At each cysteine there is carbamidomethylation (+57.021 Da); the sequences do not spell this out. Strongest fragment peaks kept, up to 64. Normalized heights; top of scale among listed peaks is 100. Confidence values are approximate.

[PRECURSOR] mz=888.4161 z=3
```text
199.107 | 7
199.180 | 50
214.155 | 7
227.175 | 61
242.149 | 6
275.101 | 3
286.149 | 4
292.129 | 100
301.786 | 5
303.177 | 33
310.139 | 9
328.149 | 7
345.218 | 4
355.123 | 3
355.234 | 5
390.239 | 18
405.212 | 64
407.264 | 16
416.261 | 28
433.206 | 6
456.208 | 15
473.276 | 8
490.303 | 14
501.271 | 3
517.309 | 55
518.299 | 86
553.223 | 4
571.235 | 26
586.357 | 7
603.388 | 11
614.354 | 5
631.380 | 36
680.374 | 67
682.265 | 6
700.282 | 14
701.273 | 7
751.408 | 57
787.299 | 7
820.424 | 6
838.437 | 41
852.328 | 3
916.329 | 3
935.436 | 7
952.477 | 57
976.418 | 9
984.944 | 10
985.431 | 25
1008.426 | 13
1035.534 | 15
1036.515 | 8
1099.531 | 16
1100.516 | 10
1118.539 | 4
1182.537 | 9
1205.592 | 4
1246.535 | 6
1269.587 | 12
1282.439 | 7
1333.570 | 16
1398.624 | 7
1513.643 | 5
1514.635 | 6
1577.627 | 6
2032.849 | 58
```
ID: IIYQIPTEQDESM[+15.9949]M[+15.9949]NSAYTLQR - 99%
Chemical formula: C113H179N29O41S2 | Error: +0.4 ppm | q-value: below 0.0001 | From protein: ubiquitinyl hydrolase 1 (SMACR_02643, A0A8S9A397) | Location: 256-277 | Species: Sordaria macrospora
What each peak is: 303.177 [y2]; 416.261 [y3]; 517.309 [y4]; 680.374 [y5]; 751.408 [y6]; 838.437 [y7]; 952.477 [y8]; 1099.531 [y9]; 1246.535 [y10]; 1333.570 [y11]; 1577.627 [y13]; 2032.849 [y17]; 227.175 [b2]; 390.239 [b3]; 518.299 [b4]; 631.380 [b5]; 286.149 [y2-NH3]; 820.424 [y7-H2O]; 1269.587 [y11-CH4SO]; 1398.624 [y12-CH4SO]; 1008.426 [y17-NH3^2]; 501.271 [b4-NH3]; 614.354 [b5-NH3]; 199.180 [a2]; 490.303 [a4]; 603.388 [a5]; 199.107 [int. PT]; 214.155 [int. QI-CO]; 242.149 [int. QI]; 292.129 [int. YQ]; 310.139 [int. PTE-H2O]; 328.149 [int. PTE]; 405.212 [int. IYQ]; 456.208 [int. PTEQ]; 571.235 [int. PTEQD]; 700.282 [int. PTEQDE]

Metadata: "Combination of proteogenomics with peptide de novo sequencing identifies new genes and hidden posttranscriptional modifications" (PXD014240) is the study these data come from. The material is from Sordaria macrospora. Recorded for this sample: strain: R19027 (wild type); genotype: wild type; genome: PRJNA391581; material: mycelium; time: 7 days; medium: BMM liquid medium; method: trypsin digestion, pH 8. The sample was digested using trypsin.